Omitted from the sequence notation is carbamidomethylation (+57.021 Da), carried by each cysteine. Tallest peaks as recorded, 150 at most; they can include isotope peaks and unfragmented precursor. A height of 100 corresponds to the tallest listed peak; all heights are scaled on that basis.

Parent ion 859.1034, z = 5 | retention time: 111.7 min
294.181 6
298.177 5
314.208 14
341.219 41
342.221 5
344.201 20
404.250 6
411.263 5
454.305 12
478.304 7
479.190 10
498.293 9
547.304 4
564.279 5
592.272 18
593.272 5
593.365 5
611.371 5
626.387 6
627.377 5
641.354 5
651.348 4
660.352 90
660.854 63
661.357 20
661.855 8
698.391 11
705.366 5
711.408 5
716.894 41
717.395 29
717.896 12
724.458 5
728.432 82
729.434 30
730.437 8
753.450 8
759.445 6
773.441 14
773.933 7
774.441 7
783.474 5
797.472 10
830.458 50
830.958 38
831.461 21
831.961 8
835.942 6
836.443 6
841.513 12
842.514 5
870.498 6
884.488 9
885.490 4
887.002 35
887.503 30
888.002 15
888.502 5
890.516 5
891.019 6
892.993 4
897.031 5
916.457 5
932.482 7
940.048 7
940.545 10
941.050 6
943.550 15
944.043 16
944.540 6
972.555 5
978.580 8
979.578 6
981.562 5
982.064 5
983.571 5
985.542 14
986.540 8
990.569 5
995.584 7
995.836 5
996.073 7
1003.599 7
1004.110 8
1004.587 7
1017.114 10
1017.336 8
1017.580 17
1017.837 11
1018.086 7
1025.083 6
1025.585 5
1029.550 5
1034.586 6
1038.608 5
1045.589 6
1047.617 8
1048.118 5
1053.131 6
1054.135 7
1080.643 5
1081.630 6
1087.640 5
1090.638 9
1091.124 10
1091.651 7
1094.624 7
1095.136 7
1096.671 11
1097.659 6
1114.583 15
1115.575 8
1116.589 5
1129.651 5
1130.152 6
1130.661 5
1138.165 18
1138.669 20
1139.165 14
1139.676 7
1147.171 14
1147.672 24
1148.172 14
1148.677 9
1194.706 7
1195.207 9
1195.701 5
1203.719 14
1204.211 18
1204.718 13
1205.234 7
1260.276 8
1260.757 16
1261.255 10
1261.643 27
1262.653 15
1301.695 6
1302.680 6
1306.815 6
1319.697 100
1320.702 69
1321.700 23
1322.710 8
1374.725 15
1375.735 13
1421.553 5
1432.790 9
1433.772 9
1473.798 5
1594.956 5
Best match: LLSPSILKPFPLWTGKQVVSTLLINIIPEDHIPLNLSGK [confident]
Formula: C203H332N48O53; Calculated mass: 4290.4759 Da; Precursor mass error: +1.1 ppm; Protein's organism: Homo sapiens; Order not shown by the fragments: L1-S3, K8-F10, P11-L12, W13-T14, G15-V18, S20-T21, P28-E29, P33-N35, L36-K39
Assigned peaks:
internal LSP 298.177
b3 314.208
internal LIN 341.219
internal LIN iso1 342.221
y4 404.250
b4 411.263
internal LLIN 454.305
internal PEDH 479.190
b5 498.293
y10++ 547.304
internal PEDHI 592.272
internal PEDHI iso1 593.272
b6-H2O 593.365
b6 611.371
y12-H2O++ 651.348
y12++ 660.352
y12++ iso1 660.854
y12++ iso2 661.357
y12++ iso3 661.855
y7-NH3 711.408
y13++ 716.894
y13++ iso1 717.395
y13++ iso2 717.896
b7 724.458
y7 728.432
y7 iso1 729.434
y7 iso2 730.437
y14++ 773.441
b14++ 797.472
y15++ 830.458
y15++ iso1 830.958
y15++ iso2 831.461
y15++ iso3 831.961
y8 841.513
y8 iso1 842.514
y16++ 887.002
y16++ iso1 887.503
y16++ iso2 888.002
y16++ iso3 888.502
y17++ 943.550
y9 978.580
y9 iso1 979.578
b18++ 1003.599
b18++ iso1 1004.110
b19++ 1053.131
b20-H2O++ 1087.640
b10 1096.671
b21-H2O++ 1138.165
b21-H2O++ iso1 1138.669
b21-H2O++ iso2 1139.165
b21-H2O++ iso3 1139.676
b21++ 1147.171
b21++ iso1 1147.672
b21++ iso2 1148.172
b21++ iso3 1148.677
b22-H2O++ 1194.706
b22-H2O++ iso1 1195.207
b22-H2O++ iso2 1195.701
b22++ 1203.719
b22++ iso1 1204.211
b22++ iso2 1204.718
y12-H2O 1301.695
y12-NH3 1302.680
b12 1306.815
y12 1319.697
y12 iso1 1320.702
y12 iso2 1321.700
y12 iso3 1322.710
y13 1432.790
Another precursor seems to contribute: MLVLFETSVGYAIFK (2+), giving y2 294.181, b3 344.201, y4 478.304, y6 698.391, y8 884.488, y9 985.542, y10 1114.583, y11 1261.643, y12 1374.725, y13 1473.798

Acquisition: The sample analysed here came from Homo sapiens. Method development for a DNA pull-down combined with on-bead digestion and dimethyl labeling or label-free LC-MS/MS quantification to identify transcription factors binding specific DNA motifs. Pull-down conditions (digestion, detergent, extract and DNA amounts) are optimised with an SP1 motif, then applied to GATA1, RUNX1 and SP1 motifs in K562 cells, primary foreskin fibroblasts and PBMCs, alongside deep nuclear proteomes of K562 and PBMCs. Recorded for this sample: treatment: SP1 motif DNA; method: label-free; digestion: trypsin and LysC. Peptides were produced with trypsin as the protease. Precursors were fragmented using HCD.